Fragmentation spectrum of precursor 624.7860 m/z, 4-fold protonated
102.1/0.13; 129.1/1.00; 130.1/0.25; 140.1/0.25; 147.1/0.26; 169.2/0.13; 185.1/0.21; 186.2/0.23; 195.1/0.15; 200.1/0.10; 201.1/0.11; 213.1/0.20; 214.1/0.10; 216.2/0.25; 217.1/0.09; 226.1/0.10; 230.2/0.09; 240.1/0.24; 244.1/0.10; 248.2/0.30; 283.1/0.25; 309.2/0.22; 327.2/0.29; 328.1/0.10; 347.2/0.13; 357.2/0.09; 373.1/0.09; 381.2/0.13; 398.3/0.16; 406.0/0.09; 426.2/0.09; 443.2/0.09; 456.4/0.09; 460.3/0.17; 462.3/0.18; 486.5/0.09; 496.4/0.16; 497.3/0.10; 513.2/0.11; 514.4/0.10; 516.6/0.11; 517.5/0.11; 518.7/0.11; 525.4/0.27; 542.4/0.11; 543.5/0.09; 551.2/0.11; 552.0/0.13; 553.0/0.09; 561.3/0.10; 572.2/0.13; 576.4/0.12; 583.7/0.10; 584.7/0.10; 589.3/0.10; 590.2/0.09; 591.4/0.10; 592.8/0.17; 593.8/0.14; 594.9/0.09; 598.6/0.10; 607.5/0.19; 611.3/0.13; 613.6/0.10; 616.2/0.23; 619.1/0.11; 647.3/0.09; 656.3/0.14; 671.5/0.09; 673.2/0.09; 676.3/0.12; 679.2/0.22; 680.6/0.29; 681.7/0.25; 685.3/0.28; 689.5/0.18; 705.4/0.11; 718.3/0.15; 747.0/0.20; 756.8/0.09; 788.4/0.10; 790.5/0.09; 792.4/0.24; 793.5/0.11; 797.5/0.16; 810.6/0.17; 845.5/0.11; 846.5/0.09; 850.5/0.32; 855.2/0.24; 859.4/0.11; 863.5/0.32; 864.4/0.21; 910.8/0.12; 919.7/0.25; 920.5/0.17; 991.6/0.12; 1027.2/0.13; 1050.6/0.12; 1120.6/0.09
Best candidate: ETNVSKEDTDQEEKASNEDVTK
Match confidence: 0.99
PTMs: none
Bonds covered: 15 of 21
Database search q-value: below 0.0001
Source protein: PC4 and SFRS1-interacting protein (Psip1, Q99JF8)
Position in protein: 114-135
Measured neutral mass: 2495.115 Da
Ions assigned:
a1	102.1
y1-18	129.1
y1	147.1
b2-18	213.1
y2	248.2
b3-18	327.2
y3	347.2
b4-18	426.2
y4	462.3
y5	591.4
y6	705.4
y13(2+)	747.0
b7	788.4
y7	792.4
y7 iso1	793.5
y14(2+)	797.5
y15(2+)	855.2
y8	863.5
y8 iso1	864.4
y16(2+)	919.7
y9	991.6
y18(2+)	1027.2
y10	1120.6

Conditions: The sample analysed here came from Mus musculus. The proteins were cleaved with trypsin. Fragment tolerance: 0.5 m/z.